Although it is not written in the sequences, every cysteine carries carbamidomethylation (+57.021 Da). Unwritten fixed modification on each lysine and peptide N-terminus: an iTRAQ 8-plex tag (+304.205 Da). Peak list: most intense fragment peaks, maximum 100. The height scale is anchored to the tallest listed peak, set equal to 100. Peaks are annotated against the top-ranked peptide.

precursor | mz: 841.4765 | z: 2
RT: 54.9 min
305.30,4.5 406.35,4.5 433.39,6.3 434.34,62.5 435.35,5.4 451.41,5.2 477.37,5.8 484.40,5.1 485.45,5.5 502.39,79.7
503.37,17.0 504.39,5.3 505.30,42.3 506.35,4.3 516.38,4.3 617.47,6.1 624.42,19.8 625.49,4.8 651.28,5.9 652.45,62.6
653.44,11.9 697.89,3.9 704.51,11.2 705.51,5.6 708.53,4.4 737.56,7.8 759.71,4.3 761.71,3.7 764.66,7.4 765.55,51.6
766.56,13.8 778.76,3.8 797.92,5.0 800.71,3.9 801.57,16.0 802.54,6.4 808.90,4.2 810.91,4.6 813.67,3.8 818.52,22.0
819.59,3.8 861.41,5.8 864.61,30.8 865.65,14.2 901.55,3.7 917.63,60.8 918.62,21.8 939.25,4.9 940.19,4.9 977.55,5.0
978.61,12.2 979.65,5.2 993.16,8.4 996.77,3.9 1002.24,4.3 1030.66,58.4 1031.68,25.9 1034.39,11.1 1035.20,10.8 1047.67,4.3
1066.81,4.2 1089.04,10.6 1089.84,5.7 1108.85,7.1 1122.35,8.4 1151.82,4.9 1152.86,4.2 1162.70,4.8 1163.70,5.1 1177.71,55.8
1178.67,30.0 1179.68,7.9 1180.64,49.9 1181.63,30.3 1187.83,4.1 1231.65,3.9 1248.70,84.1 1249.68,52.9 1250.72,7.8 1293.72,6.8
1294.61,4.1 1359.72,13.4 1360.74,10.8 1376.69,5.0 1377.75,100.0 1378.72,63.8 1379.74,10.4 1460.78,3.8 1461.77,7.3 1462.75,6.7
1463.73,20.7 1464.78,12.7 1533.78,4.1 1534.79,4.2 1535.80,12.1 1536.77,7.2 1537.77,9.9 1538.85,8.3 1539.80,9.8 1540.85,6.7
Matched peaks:
ion	m/z
a_1	406.35
b_1	434.34
b_1 isotope	435.35
a_2	477.37
y_4-H2O	484.40
y_4-NH3	485.45
y_4	502.39
y_4 isotope	503.37
b_2	505.30
b_2 isotope	506.35
y_5	617.47
a_3	624.42
b_3	652.45
b_3 isotope	653.44
y_6	704.51
y_6 isotope	705.51
a_4	737.56
b_4	765.55
b_4 isotope	766.56
y_7-NH3	801.57
y_7-NH3 isotope	802.54
y_7	818.52
y_7 isotope	819.59
b_5	864.61
b_5 isotope	865.65
y_8	917.63
y_8 isotope	918.62
b_6	978.61
b_6 isotope	979.65
y_9	1030.66
y_9 isotope	1031.68
b_7-H2O	1047.67
b_8-H2O	1162.70
b_8-NH3	1163.70
y_10	1177.71
y_10 isotope	1178.67
b_8	1180.64
b_8 isotope	1181.63
y_11-NH3	1231.65
y_11	1248.70
y_11 isotope	1249.68
b_9	1293.72
b_9 isotope	1294.61
b_10-NH3	1377.75
b_10-NH3 isotope	1378.72
Plausible peptides:
1) EAFLVNSDLTLR, 99%
Mods: only the fixed ones
Molecular formula: C68[13C]7H124N19[15N]O23
Precursor error: +1.8 ppm
Bonds covered: 9 of 11
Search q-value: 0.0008
Protein match: Origin recognition complex subunit 2 (Orc2, Q75PQ8)
Protein positions: 520-531
Precursor neutral mass: 1680.938 Da

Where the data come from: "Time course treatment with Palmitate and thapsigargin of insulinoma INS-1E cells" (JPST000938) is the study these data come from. The sample derives from Rattus rattus. The sample: material: INS-1E insulinoma cells; strain: INS-1E. The sample was digested using trypsin. Data were collected with CID fragmentation on LTQ Orbitrap Velos. Low-resolution MS/MS; allow 0.5 m/z on fragment masses.